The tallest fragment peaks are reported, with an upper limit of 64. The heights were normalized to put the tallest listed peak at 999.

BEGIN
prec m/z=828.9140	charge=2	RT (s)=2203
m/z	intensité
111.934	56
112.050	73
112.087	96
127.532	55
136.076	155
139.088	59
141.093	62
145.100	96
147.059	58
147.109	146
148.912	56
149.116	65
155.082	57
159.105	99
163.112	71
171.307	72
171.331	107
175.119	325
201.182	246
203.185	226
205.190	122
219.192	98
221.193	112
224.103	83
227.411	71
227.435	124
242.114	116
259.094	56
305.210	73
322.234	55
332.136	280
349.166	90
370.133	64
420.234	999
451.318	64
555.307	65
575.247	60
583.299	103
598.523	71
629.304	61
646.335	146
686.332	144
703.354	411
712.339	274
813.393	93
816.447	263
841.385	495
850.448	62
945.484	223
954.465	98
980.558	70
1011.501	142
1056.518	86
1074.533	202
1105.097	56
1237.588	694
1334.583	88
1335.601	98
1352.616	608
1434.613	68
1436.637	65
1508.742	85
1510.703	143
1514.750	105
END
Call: (itraq8)-DYEEIGPSIC(pam)R
Match confidence: 0.90
Other candidates: none found
PTMs: an iTRAQ 8-plex tag on the N-terminus and propionamide on C10; Calculated mass: 1655.8132 Da; Error: +0.2 ppm; Explained intensity: 60%; Backbone bonds with an ion: 8 of 10; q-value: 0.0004; Source protein: Actin-related protein 3 (ACTR3, A0A8C2N4M3); Protein positions: 399-409; Measured neutral mass: 1655.813 Da; Residues the ladder does not order: P7-I9
Identified fragments: 112.087 is imm. R-NH3, 136.076 is imm. Y, 155.082 is int GP, 175.119 is y1, 224.103 is int GPS-H2O, 242.114 is int GPS, 259.094 is int EE, 305.210 is whole tag, 332.136 is y2-NH3, 349.166 is y2, 420.234 is b1, 555.307 is a2, 583.299 is b2, 629.304 is y5-NH3, 646.335 is y5, 686.332 is y6-NH3, 703.354 is y6, 712.339 is b3, 813.393 is a4, 816.447 is y7, 841.385 is b4, 945.484 is y8, 954.465 is b5, 1011.501 is b6, 1056.518 is y9-H2O, 1074.533 is y9, 1237.588 is y10

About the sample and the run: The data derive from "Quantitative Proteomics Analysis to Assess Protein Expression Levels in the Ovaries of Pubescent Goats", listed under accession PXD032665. Sample origin: Capra hircus. Sample details: strain: Anhui white goat; material: ovary; itraq mix: prepubertal and pubertal ovaries. Digest: trypsin. Measured on Q Exactive HF.